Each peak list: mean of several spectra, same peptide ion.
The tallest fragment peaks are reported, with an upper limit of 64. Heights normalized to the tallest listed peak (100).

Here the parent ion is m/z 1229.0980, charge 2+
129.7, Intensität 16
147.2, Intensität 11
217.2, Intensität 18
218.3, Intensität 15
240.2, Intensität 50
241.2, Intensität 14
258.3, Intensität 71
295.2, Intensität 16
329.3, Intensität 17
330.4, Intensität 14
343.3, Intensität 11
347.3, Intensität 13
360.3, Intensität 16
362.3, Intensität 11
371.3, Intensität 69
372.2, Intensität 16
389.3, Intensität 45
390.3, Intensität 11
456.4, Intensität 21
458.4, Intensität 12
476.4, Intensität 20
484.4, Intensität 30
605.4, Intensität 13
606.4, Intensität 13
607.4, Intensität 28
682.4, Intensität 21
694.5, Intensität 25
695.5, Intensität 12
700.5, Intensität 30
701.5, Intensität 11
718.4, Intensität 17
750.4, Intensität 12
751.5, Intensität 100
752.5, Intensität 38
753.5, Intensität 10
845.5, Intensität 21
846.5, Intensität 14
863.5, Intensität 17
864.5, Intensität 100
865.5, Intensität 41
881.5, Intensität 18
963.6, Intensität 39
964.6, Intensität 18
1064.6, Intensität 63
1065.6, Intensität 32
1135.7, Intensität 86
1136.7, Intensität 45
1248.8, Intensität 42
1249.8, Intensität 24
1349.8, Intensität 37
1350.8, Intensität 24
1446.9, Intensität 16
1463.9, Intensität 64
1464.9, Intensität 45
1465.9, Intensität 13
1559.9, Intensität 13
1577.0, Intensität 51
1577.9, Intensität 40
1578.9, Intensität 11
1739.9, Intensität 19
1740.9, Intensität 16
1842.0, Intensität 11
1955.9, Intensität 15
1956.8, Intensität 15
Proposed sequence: EQMIDTYLNTLATVLGSMEEAK (confident)
PTMs: none
Monoisotopic mass: 2456.1815 Da
Intensity explained: 82%
Cleavages seen: 18 of 21
Residues the ladder does not order: E1-Q2, I4-T6
What each peak is: y1 at 147.2, y2 at 218.3, y3 at 347.3, y4 at 476.4, y5 at 607.4, y6 at 694.5, y7 at 751.5, y8 at 864.5, y9 at 963.6, y10 at 1064.6, y11 at 1135.7, y12 at 1248.8, y13 at 1349.8, y14 at 1463.9, y15 at 1577.0, y16 at 1739.9, b2 at 258.3, b3 at 389.3, b6 at 718.4, b7 at 881.5, y3-18 at 329.3, y4-18 at 458.4, y14-17 at 1446.9, y15-17 at 1559.9, b2-18 at 240.2, b3-18 at 371.3, b4-18 at 484.4, b6-18 at 700.5, b7-18 at 863.5, b3+i at 390.3, y6+i at 695.5, y7+i at 752.5, y8+i at 865.5, y9+i at 964.6, y10+i at 1065.6, y11+i at 1136.7, y12+i at 1249.8, y13+i at 1350.8, y14+i at 1464.9, y15+i at 1577.9, y16+i at 1740.9

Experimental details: The sample analysed here came from Zea mays. Ions fragmented via HCD. Expect fragment mass errors of up to 0.5 m/z.